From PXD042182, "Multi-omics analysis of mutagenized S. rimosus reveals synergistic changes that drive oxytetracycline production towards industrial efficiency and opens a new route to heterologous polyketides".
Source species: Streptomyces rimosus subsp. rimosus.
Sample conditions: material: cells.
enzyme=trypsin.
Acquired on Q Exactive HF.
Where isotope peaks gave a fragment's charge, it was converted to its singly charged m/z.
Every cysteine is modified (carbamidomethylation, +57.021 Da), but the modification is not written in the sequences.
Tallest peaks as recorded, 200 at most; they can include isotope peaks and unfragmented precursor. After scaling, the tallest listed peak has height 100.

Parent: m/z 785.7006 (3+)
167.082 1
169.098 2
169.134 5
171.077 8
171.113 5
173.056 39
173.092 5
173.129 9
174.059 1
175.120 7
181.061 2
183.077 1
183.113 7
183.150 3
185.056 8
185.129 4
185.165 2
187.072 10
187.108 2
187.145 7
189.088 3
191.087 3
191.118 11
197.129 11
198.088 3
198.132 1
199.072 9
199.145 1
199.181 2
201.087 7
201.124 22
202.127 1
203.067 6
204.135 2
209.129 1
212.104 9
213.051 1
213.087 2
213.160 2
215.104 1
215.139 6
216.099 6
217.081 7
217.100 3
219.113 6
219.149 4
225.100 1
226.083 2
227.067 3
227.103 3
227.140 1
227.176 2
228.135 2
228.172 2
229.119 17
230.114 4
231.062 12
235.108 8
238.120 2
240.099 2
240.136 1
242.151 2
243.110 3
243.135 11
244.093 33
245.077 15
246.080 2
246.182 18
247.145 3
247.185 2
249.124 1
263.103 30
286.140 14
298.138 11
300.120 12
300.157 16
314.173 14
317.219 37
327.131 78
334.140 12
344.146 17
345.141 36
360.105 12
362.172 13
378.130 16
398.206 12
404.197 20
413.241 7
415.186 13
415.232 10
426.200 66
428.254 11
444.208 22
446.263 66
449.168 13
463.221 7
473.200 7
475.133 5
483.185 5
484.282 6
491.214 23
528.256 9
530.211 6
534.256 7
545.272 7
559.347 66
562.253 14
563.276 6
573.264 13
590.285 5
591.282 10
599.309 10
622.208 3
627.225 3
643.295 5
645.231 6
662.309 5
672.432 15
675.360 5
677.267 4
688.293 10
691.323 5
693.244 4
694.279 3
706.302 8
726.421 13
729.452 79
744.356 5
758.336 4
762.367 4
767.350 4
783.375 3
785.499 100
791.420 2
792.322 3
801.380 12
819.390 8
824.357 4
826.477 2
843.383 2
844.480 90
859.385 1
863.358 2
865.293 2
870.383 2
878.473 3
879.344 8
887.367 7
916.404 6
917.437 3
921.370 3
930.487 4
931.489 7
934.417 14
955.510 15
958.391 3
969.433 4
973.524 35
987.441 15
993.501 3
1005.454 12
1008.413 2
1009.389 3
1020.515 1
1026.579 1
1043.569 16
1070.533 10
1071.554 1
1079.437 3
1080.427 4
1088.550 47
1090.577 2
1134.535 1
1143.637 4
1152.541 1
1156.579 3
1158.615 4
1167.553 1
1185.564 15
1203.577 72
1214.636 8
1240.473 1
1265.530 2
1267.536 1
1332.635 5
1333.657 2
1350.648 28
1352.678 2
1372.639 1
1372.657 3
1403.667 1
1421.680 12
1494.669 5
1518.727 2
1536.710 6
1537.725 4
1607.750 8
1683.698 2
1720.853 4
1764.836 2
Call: DGATVFDLDAFDDEDGLIEAVK
Posterior probability: 99%
Other possibilities: nothing close
Elemental formula: C103H155N23O40; Explained intensity: 71%; Bond coverage: 19 of 21; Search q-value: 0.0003; From protein: Formaldehyde dismutase (fdm1, A0ABY3YVS7)
Assigned peaks:
ion	m/z
GL internal	171.113
b2	173.056
AT internal	173.092
TV-CO internal	173.129
b2 iso1	174.059
EA-H2O internal	183.077
TV-H2O internal	183.113
DA internal	187.072
AF-CO internal	191.118
LI-CO internal	199.181
EA internal	201.087
TV internal	201.124
TV internal iso1	202.127
DD-CO internal	203.067
GAT-H2O internal	212.104
IE-CO internal	215.139
a3	216.099
DE-CO internal	217.081
AF internal	219.113
VF-CO internal	219.149
b3-H2O	226.083
DE-H2O internal	227.067
LI internal	227.176
y2-H2O	228.172
DL internal	229.119
GAT internal	230.114
DD internal	231.062
FD-CO internal	235.108
IE internal	243.135
b3	244.093
DE internal	245.077
DE internal iso1	246.080
y2	246.182
VF internal	247.145
y2 iso1	247.185
FD internal	263.103
DGL internal	286.140
LDA internal	300.157
IEA internal	314.173
y3	317.219
b4-H2O	327.131
DAF internal	334.140
DLD internal	344.146
b4	345.141
DDE internal	360.105
VFD internal	362.172
FDD internal	378.130
GLIE internal	413.241
DLDA internal	415.186
b5-H2O	426.200
y4-H2O	428.254
b5	444.208
y4	446.263
DAFD internal	449.168
TVFD internal	463.221
DDED internal	475.133
FDLD internal	491.214
y5	559.347
b6-H2O	573.264
b6	591.282
y6	672.432
b7-H2O	688.293
b7	706.302
y7	729.452
b8-H2O	801.380
b8	819.390
y8-H2O	826.477
y8	844.480
b9-H2O	916.404
b9	934.417
y9-H2O	955.510
y9	973.524
b10-H2O	987.441
b10	1005.454
y10-H2O	1070.533
y10	1088.550
y11-H2O	1185.564
y11	1203.577
y12-H2O	1332.635
y12	1350.648
y13-H2O	1403.667
y13	1421.680
y14	1536.710
y14 iso1	1537.725
y16	1764.836